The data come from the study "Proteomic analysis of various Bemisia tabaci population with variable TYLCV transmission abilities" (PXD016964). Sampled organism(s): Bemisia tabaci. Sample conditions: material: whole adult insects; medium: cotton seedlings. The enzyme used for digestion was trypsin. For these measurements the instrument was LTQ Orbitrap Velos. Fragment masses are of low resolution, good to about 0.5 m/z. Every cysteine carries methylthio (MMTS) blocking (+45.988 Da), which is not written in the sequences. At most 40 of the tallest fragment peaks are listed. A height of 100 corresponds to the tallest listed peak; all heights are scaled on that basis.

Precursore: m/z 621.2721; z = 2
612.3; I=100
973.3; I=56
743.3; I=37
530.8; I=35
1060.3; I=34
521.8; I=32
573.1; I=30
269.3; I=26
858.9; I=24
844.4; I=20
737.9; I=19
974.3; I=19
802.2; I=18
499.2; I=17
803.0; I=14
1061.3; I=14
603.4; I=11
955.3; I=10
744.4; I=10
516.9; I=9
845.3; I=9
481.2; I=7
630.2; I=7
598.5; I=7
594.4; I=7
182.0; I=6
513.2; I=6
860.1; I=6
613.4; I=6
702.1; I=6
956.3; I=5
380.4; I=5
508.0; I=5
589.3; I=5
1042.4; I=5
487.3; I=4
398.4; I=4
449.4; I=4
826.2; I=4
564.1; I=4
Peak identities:
| m/z | ion |
|---|---|
| 973.3 | b(8)+ |
| 743.3 | b(6)+ |
| 530.8 | b(9)++ |
| 1060.3 | b(9)+ |
| 269.3 | y(2)+ |
| 844.4 | b(7)+ |
| 974.3 | b(8)+ 13C |
| 499.2 | y(4)+ |
| 1061.3 | b(9)+ 13C |
| 955.3 | b(8)-H2O+ |
| 744.4 | b(6)+ 13C |
| 845.3 | b(7)+ 13C |
| 481.2 | y(4)-H2O+ |
| 630.2 | y(5)+ |
| 594.4 | b(5)-H2O+ |
| 182.0 | y(1)+ |
| 513.2 | b(4)+ |
| 956.3 | b(8)-H2O+ 13C |
| 1042.4 | b(9)-H2O+ |
| 487.3 | b(8)++ |
Best hit: LMHMVMTESY [99%]
PTMs: none | Formula: C53H84N12O16S3 | Monoisotopic mass: 1240.5290 Da | Intensity explained: 52% | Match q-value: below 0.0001 | Observed mass: 1240.530 Da | Stretches of unproven order: L1-M4